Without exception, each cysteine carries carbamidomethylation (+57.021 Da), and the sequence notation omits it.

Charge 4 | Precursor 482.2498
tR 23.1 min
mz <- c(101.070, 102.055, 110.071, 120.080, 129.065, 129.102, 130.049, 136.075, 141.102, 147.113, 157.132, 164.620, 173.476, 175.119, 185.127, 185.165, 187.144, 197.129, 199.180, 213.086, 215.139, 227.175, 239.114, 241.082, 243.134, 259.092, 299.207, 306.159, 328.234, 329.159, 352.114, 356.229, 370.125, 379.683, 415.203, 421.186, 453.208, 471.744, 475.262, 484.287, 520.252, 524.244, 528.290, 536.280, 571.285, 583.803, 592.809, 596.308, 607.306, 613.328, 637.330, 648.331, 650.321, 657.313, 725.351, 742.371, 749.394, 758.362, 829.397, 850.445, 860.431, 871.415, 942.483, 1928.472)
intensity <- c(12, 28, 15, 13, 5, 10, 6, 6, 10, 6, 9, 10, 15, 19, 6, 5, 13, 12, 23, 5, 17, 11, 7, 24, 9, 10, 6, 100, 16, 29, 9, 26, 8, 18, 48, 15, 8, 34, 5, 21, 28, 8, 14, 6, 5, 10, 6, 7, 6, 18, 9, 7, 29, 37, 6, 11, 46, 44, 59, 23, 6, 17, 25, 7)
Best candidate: K[+114.0429]LQEEELLATHVDMR (very strong)
Modified residues: a diglycine remnant of ubiquitin on K1; Chemical formula: C81H136N24O28S; Explained intensity: 73%; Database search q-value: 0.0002; From protein: Coiled-coil domain-containing protein 50 (Ccdc50, Q810U5); Position in protein: 181-195; Order not fixed by the main ion series: K1-L2
Fragment ions: 175.119: y1, 306.159: y2, 421.186: y3, 520.252: y4, 657.313: y5, 329.159: y5++, 758.362: y6, 379.683: y6++, 829.397: y7, 415.203: y7++, 942.483: y8, 471.744: y8++, 528.290: y9++, 592.809: y10++, 356.229: b2, 484.287: b3, 613.328: b4, 742.371: b5, 871.415: b6, 583.803: y10-H2O++, 596.308: b4-NH3, 725.351: b5-NH3, 328.234: a2, 157.132: LA-CO internal, 185.127: LA internal, 199.180: LL-CO internal, 215.139: EL-CO internal, 227.175: LL internal, 239.114: TH internal, 241.082: EE-H2O internal, 243.134: EL internal, 259.092: EE internal, 453.208: THVD internal, 101.070: imm Q, 102.055: imm E, 110.071: imm H

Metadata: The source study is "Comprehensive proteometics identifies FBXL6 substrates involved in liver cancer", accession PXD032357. Sample: Mus musculus. Peptides were produced with trypsin as the protease. For these measurements the instrument was Orbitrap Fusion and fragmentation was done by HCD.